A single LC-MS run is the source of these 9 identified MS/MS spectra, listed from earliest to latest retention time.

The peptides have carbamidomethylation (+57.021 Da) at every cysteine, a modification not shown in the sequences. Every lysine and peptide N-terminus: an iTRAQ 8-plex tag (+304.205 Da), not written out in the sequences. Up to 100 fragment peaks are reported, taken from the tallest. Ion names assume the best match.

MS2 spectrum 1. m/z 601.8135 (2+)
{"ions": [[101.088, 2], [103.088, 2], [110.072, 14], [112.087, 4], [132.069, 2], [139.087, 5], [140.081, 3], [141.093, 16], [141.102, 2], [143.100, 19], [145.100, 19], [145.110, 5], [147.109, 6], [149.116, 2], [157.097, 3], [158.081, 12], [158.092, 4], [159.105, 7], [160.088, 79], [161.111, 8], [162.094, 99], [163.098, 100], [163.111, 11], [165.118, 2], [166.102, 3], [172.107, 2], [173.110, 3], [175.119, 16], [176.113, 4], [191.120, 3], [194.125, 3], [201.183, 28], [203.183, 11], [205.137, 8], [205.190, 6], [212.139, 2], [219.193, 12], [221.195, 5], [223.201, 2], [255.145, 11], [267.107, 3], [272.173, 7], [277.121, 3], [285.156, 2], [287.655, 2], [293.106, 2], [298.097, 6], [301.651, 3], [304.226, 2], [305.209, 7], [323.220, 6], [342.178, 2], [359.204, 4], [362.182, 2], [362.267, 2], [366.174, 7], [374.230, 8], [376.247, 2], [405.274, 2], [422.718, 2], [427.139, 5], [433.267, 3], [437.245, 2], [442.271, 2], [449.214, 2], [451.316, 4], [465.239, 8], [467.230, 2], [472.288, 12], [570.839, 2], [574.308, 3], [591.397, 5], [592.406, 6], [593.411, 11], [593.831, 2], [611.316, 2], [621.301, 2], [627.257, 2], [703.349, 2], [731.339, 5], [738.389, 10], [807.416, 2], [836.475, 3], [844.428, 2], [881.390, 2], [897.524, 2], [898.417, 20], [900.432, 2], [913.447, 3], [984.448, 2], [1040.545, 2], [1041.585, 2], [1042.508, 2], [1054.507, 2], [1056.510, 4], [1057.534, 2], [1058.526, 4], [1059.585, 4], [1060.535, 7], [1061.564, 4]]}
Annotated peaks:
175.119: y1 +R
272.173: y2 +P
359.204: y3 +S
472.288: y4 +L
738.389: y6 +HE
465.239: b1 +C
731.339: b3 +HE
844.428: b4 +L
422.718: b4++
158.092: y1-NH3
255.145: y2-NH3
342.178: y3-NH3
913.447: b5-H2O
437.245: a1
574.308: a2
703.349: a3
110.072: Imm-H
112.087: Imm-R-NH3
Peptide: CHELSPR, probability 0.90
Molecular formula: C43[13C]7H83N16[15N]O15S | Precursor error: -4.7 ppm | Share of listed intensity explained: 14% | Residues whose order the peaks leave open: H2-E3

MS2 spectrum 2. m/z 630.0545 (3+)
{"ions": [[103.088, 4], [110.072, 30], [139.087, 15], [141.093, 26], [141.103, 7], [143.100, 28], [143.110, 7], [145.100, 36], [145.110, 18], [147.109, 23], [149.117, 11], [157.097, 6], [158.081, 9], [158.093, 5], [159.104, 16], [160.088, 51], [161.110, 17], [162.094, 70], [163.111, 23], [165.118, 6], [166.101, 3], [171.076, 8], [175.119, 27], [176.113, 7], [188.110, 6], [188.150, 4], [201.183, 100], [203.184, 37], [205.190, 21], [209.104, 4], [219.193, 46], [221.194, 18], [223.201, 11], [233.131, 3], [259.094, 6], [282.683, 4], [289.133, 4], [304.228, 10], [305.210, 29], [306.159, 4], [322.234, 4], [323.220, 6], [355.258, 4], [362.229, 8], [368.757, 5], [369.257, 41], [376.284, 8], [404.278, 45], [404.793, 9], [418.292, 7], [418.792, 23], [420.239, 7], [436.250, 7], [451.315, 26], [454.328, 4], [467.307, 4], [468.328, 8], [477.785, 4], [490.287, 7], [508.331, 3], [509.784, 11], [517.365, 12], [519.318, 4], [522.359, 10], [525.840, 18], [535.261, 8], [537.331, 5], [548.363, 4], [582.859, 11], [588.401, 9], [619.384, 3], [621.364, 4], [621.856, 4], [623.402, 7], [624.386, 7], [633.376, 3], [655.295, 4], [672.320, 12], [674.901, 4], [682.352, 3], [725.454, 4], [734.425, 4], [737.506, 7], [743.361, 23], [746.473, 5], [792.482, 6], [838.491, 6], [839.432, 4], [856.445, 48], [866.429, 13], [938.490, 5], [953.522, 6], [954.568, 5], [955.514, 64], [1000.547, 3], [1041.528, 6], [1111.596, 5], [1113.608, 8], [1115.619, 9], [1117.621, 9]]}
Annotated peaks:
451.315: y1 +K
522.359: y2 +A
623.402: y3 +T
838.491: y5 +NT
953.522: y6 +D
737.506: b1 +K
369.257: b1++
418.792: b2++ +V
468.328: b3++ +V
525.840: b4++ +D
582.859: b5++ +N
633.376: b6++ +T
674.901: b7-H2O++
624.386: precursor-NH3+++
305.210: tag ion
Peptide: KVVDNTTAK, probability 0.90
Molecular formula: C62[13C]21H146N21[15N]3O24 | Precursor error: -7.4 ppm | Share of listed intensity explained: 15% | Residues whose order the peaks leave open: none
Probably mixed in: VIAHTQMR, 2+, precursor 630.36. Ions: y1 175.119, y2 306.159, b2 517.365, y4 535.261, b3 588.401, y5 672.320, b4 725.454, y6 743.361, y7 856.445, b6 954.568

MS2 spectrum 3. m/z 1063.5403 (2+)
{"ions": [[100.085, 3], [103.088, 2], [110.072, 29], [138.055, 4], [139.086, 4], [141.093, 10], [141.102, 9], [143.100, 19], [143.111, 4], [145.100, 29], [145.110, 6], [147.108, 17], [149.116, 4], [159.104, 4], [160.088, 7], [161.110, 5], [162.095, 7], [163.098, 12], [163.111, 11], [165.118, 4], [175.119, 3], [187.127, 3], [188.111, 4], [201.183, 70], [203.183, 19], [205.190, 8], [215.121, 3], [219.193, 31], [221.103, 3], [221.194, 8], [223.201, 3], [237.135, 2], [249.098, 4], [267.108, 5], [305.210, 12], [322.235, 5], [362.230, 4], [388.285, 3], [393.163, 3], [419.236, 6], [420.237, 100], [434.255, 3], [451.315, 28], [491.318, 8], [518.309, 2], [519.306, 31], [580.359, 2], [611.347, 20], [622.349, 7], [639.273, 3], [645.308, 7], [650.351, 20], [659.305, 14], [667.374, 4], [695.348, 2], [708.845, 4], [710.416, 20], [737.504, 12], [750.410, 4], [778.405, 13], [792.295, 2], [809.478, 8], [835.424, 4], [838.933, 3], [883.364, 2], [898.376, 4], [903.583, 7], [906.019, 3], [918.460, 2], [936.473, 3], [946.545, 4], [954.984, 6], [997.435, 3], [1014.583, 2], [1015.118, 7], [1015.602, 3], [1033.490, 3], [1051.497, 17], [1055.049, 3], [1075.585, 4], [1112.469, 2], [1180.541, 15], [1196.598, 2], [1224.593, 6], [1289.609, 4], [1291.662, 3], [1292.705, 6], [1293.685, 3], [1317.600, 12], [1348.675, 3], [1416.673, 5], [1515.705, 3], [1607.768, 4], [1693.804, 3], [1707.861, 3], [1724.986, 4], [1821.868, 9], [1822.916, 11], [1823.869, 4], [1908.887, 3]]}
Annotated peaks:
451.315: y1 +K
611.347: y2 +C
710.416: y3 +V
809.478: y4 +V
946.545: y5 +H
1075.585: y6 +E
1291.662: y8 +TD
1348.675: y9 +G
1607.768: y11 +MQ
420.237: b1 +D
519.306: b2 +V
650.351: b3 +M
778.405: b4 +Q
835.424: b5 +G
936.473: b6 +T
1051.497: b7 +D
1180.541: b8 +E
1317.600: b9 +H
659.305: b9++
1416.673: b10 +V
708.845: b10++
918.460: b6-H2O
1033.490: b7-H2O
491.318: a2
622.349: a3
750.410: a4
1289.609: a9
237.135: int HV
249.098: int EH-H2O
267.108: int EH
110.072: Imm-H
305.210: tag ion
Peptide: DVMQGTDEHVVCK, probability 0.99
Molecular formula: C75[13C]14H148N24[15N]2O29S2 | Precursor error: -4.6 ppm | Share of listed intensity explained: 46% | Residues whose order the peaks leave open: none

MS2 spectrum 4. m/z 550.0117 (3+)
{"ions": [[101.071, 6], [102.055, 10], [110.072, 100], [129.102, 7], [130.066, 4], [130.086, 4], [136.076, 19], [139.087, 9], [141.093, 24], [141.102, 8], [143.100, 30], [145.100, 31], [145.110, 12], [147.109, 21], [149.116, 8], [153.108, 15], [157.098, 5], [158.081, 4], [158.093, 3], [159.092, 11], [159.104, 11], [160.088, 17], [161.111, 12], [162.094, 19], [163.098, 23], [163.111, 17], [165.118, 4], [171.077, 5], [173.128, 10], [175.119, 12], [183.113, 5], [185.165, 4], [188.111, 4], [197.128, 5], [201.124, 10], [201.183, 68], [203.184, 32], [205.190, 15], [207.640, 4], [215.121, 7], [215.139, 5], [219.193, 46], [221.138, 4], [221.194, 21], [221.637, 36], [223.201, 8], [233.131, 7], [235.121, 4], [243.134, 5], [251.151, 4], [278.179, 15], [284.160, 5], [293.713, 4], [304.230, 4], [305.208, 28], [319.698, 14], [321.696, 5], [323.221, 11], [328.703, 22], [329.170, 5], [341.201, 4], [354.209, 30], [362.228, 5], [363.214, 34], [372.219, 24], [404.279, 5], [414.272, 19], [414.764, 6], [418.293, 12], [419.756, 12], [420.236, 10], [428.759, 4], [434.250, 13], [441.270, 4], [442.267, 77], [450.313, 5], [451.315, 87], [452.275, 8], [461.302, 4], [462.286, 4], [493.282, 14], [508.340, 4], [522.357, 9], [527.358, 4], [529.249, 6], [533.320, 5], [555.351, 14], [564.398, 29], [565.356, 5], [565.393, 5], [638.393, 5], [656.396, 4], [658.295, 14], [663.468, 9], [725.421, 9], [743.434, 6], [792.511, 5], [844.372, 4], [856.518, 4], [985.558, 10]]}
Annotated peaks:
451.315: y1 +K
564.398: y2 +I
663.468: y3 +V
792.511: y4 +E
442.267: b1 +H
221.637: b1++
555.351: b2 +I
278.179: b2++
656.396: b3 +T
328.703: b3++
743.434: b4 +S
372.219: b4++
856.518: b5 +L
428.759: b5++
985.558: b6 +E
493.282: b6++
638.393: b3-H2O
319.698: b3-H2O++
725.421: b4-H2O
363.214: b4-H2O++
419.756: b5-H2O++
414.272: a1
527.358: a2
102.055: Imm-E
110.072: Imm-H
305.208: tag ion
Peptide: HITSLEVIK, probability 0.99
Molecular formula: C61[13C]14H130N18[15N]2O20 | Precursor error: -2.9 ppm | Share of listed intensity explained: 43% | Residues whose order the peaks leave open: none

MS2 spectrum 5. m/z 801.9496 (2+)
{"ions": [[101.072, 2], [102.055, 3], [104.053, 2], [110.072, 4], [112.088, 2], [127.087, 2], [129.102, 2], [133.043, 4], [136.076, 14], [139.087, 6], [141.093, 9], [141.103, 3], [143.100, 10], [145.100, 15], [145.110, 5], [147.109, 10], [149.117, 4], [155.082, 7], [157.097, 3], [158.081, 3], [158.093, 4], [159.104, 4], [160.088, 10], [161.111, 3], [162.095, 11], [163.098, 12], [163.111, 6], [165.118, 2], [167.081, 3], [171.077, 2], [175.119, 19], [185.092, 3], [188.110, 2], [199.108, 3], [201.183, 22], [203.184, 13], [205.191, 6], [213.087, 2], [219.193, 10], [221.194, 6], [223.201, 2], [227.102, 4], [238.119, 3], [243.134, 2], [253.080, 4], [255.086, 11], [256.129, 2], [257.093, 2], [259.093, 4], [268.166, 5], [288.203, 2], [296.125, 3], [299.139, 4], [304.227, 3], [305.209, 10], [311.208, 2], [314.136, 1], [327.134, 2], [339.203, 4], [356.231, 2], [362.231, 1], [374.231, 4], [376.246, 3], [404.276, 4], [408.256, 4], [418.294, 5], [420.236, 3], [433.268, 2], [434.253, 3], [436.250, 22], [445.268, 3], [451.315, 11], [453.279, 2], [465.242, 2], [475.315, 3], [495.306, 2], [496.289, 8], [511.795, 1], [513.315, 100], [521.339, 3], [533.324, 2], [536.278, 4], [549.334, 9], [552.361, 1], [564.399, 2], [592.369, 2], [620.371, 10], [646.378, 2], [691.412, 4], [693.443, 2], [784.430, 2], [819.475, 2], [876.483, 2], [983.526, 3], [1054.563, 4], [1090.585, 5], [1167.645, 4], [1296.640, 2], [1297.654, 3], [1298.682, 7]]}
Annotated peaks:
175.119: y1 +R
513.315: y5
784.430: y8 +GVD
983.526: y10 +AQ
1054.563: y11 +A
1167.645: y12 +L
436.250: b1 +M
549.334: b2 +L
620.371: b3 +A
691.412: b4 +A
819.475: b5 +Q
876.483: b6 +G
1090.585: b8 +VD
158.093: y1-NH3
496.289: y5-NH3
408.256: a1
521.339: a2
592.369: a3
268.166: int PGL
339.203: int PGLA
101.072: Imm-Q
104.053: Imm-M
112.088: Imm-R-NH3
Peptide: MLAAQGVDPGLAR, probability 0.99
Molecular formula: C62[13C]7H119N20[15N]O20S | Precursor error: -1.2 ppm | Share of listed intensity explained: 38% | Residues whose order the peaks leave open: V7-D8, P9-A12

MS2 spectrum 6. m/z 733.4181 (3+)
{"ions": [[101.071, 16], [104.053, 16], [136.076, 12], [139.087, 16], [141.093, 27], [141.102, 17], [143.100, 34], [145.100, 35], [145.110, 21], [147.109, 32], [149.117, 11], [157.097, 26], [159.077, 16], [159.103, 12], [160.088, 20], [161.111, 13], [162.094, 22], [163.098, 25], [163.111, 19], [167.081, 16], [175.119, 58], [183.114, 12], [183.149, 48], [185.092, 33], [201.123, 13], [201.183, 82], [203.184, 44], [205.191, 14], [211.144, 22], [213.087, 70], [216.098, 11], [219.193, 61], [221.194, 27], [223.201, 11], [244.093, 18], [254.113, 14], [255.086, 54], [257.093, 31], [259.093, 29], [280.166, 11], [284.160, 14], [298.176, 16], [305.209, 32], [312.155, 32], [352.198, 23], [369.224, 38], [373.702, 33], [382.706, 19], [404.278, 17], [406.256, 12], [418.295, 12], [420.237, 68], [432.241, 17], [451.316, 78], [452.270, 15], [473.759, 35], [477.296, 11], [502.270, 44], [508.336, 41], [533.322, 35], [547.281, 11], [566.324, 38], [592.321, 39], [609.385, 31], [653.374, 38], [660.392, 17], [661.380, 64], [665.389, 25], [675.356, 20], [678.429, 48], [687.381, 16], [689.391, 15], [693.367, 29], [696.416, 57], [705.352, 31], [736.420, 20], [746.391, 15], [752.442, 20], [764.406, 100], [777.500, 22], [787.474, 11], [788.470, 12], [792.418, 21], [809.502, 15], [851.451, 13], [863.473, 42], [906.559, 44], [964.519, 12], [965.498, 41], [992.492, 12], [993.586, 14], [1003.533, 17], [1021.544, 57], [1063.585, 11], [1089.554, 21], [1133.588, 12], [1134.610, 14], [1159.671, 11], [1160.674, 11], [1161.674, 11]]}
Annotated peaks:
451.316: y1 +K
508.336: y2 +G
609.385: y3 +T
696.416: y4 +S
809.502: y5 +L
906.559: y6 +P
993.586: y7 +S
406.256: b1 +T
477.296: b2 +A
592.321: b3 +D
693.367: b4 +T
764.406: b5 +A
863.473: b6 +V
964.519: b7 +T
1021.544: b8 +G
1160.674: y9-NH3
675.356: b4-H2O
746.391: b5-H2O
1003.533: b8-H2O
280.166: int SPL-H2O
298.176: int SPL
305.209: tag ion
1161.674: y9-NH3 isotope
Peptide: TADTAVTGLASPLSTGK, probability 0.99
Molecular formula: C81[13C]14H164N24[15N]2O32 | Precursor error: -4.1 ppm | Share of listed intensity explained: 26% | Residues whose order the peaks leave open: L9-A10

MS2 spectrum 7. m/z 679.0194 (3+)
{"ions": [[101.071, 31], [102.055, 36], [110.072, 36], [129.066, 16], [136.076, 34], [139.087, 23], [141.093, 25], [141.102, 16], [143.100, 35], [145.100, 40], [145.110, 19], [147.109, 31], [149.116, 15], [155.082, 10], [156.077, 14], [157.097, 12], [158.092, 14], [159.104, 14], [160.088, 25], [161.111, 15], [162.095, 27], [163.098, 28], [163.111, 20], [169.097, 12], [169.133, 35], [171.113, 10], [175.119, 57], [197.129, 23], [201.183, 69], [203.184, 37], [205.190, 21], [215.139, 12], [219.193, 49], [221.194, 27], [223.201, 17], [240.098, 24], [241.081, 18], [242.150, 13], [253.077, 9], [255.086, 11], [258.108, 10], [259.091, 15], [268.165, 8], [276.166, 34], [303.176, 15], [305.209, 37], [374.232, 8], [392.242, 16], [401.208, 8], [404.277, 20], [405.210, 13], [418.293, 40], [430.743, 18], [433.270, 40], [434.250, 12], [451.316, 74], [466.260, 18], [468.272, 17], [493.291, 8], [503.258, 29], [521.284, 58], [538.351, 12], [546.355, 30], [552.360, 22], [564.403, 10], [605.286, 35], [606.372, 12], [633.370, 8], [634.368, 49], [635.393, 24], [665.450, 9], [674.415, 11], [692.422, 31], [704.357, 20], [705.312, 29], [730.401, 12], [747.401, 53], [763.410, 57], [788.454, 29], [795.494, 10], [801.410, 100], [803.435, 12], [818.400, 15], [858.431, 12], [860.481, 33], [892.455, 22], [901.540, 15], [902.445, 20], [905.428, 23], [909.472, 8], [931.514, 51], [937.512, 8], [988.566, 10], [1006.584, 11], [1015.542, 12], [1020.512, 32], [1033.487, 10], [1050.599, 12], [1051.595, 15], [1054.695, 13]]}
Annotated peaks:
175.119: y1 +R
276.166: y2 +T
405.210: y3 +E
605.286: y5 +AE
704.357: y6 +V
801.410: y7 +P
401.208: y7++
902.445: y8 +T
1015.542: y9 +L
392.242: b1 +S
521.284: b2 +E
634.368: b3 +L
763.410: b4 +E
892.455: b5 +E
1020.512: b6 +Q
158.092: y1-NH3
493.291: a2
606.372: a3
268.165: int PVA
101.071: Imm-Q
102.055: Imm-E
305.209: tag ion
Peptide: SELEEQLTPVAEETR, probability 0.99
Molecular formula: C79[13C]7H143N22[15N]O33 | Precursor error: -3.0 ppm | Share of listed intensity explained: 29% | Residues whose order the peaks leave open: A11-E12

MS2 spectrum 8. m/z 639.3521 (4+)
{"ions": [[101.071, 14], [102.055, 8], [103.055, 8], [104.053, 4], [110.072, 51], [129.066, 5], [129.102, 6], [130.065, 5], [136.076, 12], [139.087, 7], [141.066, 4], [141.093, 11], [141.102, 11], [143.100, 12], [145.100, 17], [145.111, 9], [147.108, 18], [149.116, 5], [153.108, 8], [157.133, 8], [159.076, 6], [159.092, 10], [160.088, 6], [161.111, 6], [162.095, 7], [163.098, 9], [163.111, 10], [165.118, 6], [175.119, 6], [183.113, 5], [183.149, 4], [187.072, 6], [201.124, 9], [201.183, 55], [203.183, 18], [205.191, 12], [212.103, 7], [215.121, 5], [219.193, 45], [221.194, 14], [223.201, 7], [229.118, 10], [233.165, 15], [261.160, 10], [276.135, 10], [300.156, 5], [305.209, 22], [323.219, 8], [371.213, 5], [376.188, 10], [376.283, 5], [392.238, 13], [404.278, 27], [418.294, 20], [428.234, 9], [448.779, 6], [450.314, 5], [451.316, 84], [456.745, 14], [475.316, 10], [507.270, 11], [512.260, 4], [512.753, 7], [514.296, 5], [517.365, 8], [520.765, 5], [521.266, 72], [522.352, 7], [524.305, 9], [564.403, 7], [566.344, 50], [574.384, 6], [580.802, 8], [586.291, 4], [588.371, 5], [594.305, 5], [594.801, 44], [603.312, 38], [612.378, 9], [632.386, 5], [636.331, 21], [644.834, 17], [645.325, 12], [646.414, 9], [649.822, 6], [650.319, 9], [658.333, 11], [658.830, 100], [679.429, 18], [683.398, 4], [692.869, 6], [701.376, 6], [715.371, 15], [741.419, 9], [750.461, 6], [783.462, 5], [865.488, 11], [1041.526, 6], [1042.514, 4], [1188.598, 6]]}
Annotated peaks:
451.316: y1 +K
566.344: y2 +D
679.429: y3 +L
750.461: y4 +A
865.488: y5 +D
418.294: b1 +I
475.316: b2 +G
612.378: b3 +H
741.419: b4 +E
371.213: b4++
428.234: b5++ +N
456.745: b6++ +G
1041.526: b7 +E
521.266: b7++
1188.598: b8 +F
594.801: b8++
658.830: b9++ +Q
715.371: b10++ +I
512.260: b7-H2O++
512.753: b7-NH3++
586.291: b8-NH3++
649.822: b9-H2O++
650.319: b9-NH3++
159.076: int GE-CO
187.072: int GE
201.124: int LD-CO
229.118: int LD
233.165: int IF-CO
261.160: int IF
276.135: int FQ
300.156: int LDA
376.188: int FLD
101.071: Imm-Q
102.055: Imm-E
110.072: Imm-H
Peptide: IGHENGEFQIFLDALDK, probability 0.90
Molecular formula: C102[13C]14H180N28[15N]2O34 | Precursor error: +4.1 ppm | Share of listed intensity explained: 50% | Residues whose order the peaks leave open: F11-L12

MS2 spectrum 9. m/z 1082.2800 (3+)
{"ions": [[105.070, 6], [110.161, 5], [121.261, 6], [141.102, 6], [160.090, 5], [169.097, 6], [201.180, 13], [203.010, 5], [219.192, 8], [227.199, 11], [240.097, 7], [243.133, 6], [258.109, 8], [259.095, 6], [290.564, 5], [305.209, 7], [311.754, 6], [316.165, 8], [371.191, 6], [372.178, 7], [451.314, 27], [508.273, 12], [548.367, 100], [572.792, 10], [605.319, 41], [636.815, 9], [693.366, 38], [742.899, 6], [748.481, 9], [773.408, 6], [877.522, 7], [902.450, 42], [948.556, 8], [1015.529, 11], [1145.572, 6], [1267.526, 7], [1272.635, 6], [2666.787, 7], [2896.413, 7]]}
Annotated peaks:
451.314: y1 +K
548.367: y2 +P
748.481: y4 +SL
877.522: y5 +E
948.556: y6 +A
605.319: b3 +NAD
773.408: b5 +PA
902.450: b6 +E
1015.529: b7 +L
1272.635: b9 +EQ
141.102: int PA-CO
169.097: int PA
243.133: int EL
316.165: int PAF
371.191: int LEQ
305.209: tag ion
Peptide: NADPAELEQIVLSPAFILAAESLPK, probability 0.90
Molecular formula: C134[13C]14H242N34[15N]2O44 | Precursor error: -1.1 ppm | Share of listed intensity explained: 60% | Residues whose order the peaks leave open: N1-D3, P4-A5, E8-Q9, I10-A19, S22-L23

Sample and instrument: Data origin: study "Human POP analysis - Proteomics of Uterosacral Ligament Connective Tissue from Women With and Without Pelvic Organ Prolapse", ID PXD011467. Species sampled: Homo sapiens. Experimental condition: material: uterosacral ligament connective tissue. The proteins underwent trypsin digestion. Acquisition was done on Q Exactive.